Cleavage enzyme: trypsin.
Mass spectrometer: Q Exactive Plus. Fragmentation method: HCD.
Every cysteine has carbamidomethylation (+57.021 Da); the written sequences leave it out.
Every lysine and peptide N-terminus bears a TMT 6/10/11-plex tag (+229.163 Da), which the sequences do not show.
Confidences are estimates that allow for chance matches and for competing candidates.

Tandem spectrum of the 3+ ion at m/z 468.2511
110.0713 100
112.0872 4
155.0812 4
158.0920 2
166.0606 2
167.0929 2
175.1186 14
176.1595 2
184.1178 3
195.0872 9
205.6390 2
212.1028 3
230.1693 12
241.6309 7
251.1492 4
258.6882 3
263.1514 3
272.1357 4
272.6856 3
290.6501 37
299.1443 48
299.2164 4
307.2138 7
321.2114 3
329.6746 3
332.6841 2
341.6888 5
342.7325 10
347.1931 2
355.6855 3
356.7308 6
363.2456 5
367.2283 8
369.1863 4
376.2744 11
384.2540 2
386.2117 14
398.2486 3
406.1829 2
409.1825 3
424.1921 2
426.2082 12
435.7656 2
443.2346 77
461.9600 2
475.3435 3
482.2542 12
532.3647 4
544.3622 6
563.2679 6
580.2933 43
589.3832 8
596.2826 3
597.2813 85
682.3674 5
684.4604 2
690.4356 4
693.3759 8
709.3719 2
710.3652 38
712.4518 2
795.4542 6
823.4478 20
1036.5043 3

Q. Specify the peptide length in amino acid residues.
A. 10 amino acid residues.

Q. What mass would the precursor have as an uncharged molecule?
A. 1401.731 Da, calculated as (m/z − 1.00728) × 3.

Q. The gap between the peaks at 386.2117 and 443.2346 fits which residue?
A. They sit 57.0229 apart, and that matches glycine (G) (residue mass 57.0215).

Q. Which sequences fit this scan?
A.
- HDDLLHGPNR: confident, 99%

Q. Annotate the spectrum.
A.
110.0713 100 imm(H)
112.0872 4 imm(R-NH3)
155.0812 4 GP internal
158.0920 2 y1-NH3
166.0606 2 ?
167.0929 2 HG-CO internal
175.1186 14 y1
176.1595 2 ?
184.1178 3 b1++
195.0872 9 HG internal
205.6390 2 ?
212.1028 3 PN internal
230.1693 12 cleaved tag
241.6309 7 b2++
251.1492 4 LH internal
258.6882 3 ?
263.1514 3 ?
272.1357 4 y2-NH3
272.6856 3 ?
290.6501 37 y5++
299.1443 48 b3++
299.2164 4 ?
307.2138 7 ?
321.2114 3 ?
329.6746 3 ?
332.6841 2 ?
341.6888 5 ?
342.7325 10 ?
347.1931 2 y6++
355.6855 3 b4++
356.7308 6 ?
363.2456 5 ?
367.2283 8 b1
369.1863 4 y3-NH3
376.2744 11 ?
384.2540 2 ?
386.2117 14 y3
398.2486 3 ?
406.1829 2 HGPN internal
409.1825 3 ?
424.1921 2 ?
426.2082 12 y4-NH3
435.7656 2 ?
443.2346 77 y4
461.9600 2 ?
475.3435 3 ?
482.2542 12 b2
532.3647 4 ?
544.3622 6 ?
563.2679 6 y5-NH3
580.2933 43 y5
589.3832 8 ?
596.2826 3 ?
597.2813 85 b3
682.3674 5 a4
684.4604 2 ?
690.4356 4 ?
693.3759 8 y6
709.3719 2 ?
710.3652 38 b4
712.4518 2 ?
795.4542 6 a5
823.4478 20 b5
1036.5043 3 y9